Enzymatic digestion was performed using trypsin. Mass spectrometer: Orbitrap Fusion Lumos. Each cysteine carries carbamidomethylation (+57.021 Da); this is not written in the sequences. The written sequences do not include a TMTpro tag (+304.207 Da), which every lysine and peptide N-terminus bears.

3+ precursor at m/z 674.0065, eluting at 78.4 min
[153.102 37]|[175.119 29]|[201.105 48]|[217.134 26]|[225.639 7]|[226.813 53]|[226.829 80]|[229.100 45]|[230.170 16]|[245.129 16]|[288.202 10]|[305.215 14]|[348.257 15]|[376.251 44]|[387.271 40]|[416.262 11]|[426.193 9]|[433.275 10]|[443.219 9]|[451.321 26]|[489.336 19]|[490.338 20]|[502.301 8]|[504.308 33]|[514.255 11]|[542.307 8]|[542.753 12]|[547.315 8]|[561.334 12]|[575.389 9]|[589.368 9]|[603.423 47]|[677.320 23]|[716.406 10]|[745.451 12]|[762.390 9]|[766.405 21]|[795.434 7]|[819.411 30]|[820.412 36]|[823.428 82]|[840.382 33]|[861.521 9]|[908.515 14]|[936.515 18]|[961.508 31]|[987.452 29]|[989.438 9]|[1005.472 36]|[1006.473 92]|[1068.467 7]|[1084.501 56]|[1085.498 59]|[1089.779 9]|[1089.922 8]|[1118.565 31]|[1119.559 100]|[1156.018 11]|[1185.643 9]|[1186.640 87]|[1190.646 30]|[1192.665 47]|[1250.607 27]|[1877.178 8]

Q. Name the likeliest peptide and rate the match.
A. AQFDGIPFYYAHMR
Match confidence: secure
Lower-ranked matches: n/a

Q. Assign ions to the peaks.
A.
y1: 175.12
y3: 443.22
y4: 514.26
y5: 677.32
y6: 840.38
y7: 987.45
y8: 1084.50
y8++: 542.75
b1: 376.25
b2: 504.31
b4: 766.41
b5: 823.43
b6: 936.52
y3-NH3: 426.19
a1: 348.26
a5: 795.43
a6: 908.52
cleaved tag: 305.22
y8 isotope: 1085.50

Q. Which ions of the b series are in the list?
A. b1, b2, b4, b5 and b6.

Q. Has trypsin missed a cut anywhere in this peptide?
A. No missed cleavages.

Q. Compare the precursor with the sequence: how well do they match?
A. Calculated m/z: 674.0072; error: -1.0 ppm.